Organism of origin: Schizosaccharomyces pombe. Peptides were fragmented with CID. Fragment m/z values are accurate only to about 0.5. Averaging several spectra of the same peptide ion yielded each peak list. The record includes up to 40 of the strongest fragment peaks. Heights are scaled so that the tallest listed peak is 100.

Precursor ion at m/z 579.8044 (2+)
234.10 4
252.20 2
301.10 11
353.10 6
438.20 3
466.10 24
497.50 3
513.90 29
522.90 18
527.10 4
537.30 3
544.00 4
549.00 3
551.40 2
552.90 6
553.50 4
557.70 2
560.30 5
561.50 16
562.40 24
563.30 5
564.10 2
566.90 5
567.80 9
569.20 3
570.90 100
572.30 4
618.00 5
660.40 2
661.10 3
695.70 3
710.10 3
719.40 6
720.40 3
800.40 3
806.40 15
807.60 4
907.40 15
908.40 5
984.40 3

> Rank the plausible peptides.
  GGHTSFNVALR (prob. 99%)

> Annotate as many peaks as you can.
570.90 is precursor-H2O^2, 513.90 is y9-H2O^2, 522.90 is y9^2, 907.40 is y8, 806.40 is y7, 353.10 is b4, 719.40 is y6, 908.40 is y8+i, 572.30 is y5, 234.10 is b3-H2O, 807.60 is y7+i, 569.20 is b6-H2O, 720.40 is y6+i, 984.40 is b10, 800.40 is b8, 551.40 is y10^2, 252.20 is b3